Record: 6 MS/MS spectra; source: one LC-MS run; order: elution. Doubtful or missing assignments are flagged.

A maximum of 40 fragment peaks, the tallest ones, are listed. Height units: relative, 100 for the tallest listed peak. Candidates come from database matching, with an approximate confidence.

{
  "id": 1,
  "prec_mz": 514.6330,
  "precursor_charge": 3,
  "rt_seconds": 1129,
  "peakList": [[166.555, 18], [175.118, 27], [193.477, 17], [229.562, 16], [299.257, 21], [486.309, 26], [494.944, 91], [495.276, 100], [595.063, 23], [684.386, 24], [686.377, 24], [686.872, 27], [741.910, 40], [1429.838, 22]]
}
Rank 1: no peptide assigned

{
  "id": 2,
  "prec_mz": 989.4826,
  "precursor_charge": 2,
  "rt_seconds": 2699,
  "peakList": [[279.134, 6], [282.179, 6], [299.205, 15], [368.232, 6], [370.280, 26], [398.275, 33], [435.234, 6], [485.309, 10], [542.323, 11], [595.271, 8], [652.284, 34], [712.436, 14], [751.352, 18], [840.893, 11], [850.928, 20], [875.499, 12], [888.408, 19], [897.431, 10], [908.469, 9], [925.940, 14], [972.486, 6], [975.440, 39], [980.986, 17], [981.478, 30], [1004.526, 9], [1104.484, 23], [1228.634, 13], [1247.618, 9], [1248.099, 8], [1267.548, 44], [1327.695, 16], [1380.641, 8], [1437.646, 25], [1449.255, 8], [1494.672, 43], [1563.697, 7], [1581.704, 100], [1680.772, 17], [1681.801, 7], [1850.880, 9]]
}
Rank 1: no reliable match

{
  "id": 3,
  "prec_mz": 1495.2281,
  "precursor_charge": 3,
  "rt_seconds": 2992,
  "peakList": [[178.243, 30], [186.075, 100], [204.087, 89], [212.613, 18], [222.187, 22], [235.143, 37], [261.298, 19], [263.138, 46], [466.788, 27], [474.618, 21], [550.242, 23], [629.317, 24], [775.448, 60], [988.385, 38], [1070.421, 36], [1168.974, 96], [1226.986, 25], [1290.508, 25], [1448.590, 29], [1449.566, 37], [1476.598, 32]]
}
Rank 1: no reliable match

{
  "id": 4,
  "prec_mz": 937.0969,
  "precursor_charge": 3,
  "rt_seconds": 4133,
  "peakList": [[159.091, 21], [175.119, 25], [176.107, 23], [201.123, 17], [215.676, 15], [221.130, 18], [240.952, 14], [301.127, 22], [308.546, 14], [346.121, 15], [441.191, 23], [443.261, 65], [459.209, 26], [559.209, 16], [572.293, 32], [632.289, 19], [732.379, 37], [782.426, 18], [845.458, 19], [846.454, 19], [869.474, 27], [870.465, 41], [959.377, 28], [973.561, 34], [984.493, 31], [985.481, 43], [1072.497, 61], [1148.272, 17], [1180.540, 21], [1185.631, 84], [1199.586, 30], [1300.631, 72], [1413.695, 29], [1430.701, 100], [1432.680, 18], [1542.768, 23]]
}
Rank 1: no peptide assigned

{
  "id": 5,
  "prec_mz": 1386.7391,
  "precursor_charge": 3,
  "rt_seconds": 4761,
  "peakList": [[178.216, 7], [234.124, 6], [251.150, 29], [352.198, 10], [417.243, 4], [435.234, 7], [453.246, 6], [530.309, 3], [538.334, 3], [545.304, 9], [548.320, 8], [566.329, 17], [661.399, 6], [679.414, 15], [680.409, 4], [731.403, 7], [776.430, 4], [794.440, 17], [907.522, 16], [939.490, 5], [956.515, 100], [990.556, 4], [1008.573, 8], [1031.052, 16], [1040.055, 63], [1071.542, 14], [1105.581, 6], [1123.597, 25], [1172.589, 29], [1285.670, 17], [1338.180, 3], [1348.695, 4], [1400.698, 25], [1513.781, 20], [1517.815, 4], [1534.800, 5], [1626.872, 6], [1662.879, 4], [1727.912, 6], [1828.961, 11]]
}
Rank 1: not identified

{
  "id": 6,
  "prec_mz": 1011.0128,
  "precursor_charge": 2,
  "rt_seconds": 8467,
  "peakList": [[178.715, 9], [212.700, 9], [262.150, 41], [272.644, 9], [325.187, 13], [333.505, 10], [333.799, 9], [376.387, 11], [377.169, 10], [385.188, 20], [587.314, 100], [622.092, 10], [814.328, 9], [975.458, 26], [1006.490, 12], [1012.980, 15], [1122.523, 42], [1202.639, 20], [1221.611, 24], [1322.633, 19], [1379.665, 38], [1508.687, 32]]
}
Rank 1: none found

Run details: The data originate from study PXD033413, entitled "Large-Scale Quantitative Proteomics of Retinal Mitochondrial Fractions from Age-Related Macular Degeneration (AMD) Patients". The sample is from Homo sapiens. Sample details: material: retinal pigment epithelium, organelle-enriched fraction; clinical group: early AMD (Minnesota Grading System stage 2). The digesting enzyme was trypsin. Instrument | Orbitrap Fusion Lumos.